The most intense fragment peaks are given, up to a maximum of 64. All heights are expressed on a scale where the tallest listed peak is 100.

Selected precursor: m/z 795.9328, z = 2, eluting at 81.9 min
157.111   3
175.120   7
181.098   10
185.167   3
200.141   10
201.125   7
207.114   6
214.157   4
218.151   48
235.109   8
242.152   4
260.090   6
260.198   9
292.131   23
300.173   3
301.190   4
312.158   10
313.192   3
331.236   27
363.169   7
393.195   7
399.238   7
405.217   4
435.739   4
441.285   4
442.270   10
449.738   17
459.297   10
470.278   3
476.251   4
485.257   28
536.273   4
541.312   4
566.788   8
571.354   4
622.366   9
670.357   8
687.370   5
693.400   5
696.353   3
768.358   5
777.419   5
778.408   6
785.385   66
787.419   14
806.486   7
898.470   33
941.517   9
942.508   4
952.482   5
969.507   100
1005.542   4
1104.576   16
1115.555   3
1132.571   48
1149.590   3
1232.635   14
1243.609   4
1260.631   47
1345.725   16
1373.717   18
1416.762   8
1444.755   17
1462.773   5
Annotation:
mz,ion
218.15,y2
331.24,y3
459.30,y4
622.37,y5
693.40,y6
806.49,y7
399.24,b3
470.28,b4
541.31,b5
670.36,b6
785.39,b7
393.20,b7^2
898.47,b8
449.74,b8^2
969.51,b9
485.26,b9^2
1132.57,b10
566.79,b10^2
1260.63,b11
1373.72,b12
1444.76,b13
200.14,y2-18
201.13,y2-17
441.29,y4-18
442.27,y4-17
1104.58,y10-17
768.36,b7-17
952.48,b9-17
476.25,b9-18^2
1115.56,b10-17
1243.61,b11-17
941.52,a9
1232.64,a11
1345.73,a12
1416.76,a13
787.42,prec-17^2
207.11,int AY-28
214.16,int QL-28
235.11,int AY
242.15,int QL
292.13,int YQ
363.17,int AYQ
405.22,int YQL
Call: RIEAAEDIAYQLAK
Confidence: near certain
Mass error: +6.1 ppm
Explained intensity: 87%
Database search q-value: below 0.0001
Protein match: Prohibitin (692987, Q2F5J2)
Location: 240-253
Taxon: Bombyx mori
Neutral mass: 1589.851 Da

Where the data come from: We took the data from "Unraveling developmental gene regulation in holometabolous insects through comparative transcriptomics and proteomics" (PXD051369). Organism(s): Bombyx mori. The sample: material: whole animal; time: egg, freshly laid (white); stage: egg. Proteins were subjected to digestion with trypsin. Data were collected with HCD fragmentation on Orbitrap Exploris 480.